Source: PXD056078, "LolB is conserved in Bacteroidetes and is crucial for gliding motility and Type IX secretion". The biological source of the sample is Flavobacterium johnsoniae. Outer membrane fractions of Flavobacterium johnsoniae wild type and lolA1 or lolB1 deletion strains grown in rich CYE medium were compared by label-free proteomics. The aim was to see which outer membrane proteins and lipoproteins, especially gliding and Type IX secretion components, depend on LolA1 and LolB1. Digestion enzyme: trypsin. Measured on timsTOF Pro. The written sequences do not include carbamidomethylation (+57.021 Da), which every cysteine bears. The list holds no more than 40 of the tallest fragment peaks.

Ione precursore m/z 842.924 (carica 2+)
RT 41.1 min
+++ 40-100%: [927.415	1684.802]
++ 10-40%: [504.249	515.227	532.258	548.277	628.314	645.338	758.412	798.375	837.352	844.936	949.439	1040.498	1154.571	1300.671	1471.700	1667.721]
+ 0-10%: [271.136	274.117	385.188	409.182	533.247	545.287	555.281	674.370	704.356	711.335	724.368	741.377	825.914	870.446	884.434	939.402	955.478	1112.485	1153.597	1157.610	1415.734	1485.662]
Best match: NVGNFLIESYASNTR
Estimated confidence: 0.99
Chemical formula: C73H113N21O25
Observed mass: 1683.833 Da
Labelled peaks: {"y5": 548.277, "y6": 711.335, "y7": 798.375, "y8": 927.415, "y9": 1040.498, "y10": 1153.597, "y11": 1300.671, "y13": 1471.700, "b3": 271.136, "b4": 385.188, "b5": 532.258, "b6": 645.338, "b7": 758.412, "b5-NH3": 515.227, "b6-NH3": 628.314, "b8-NH3": 870.446}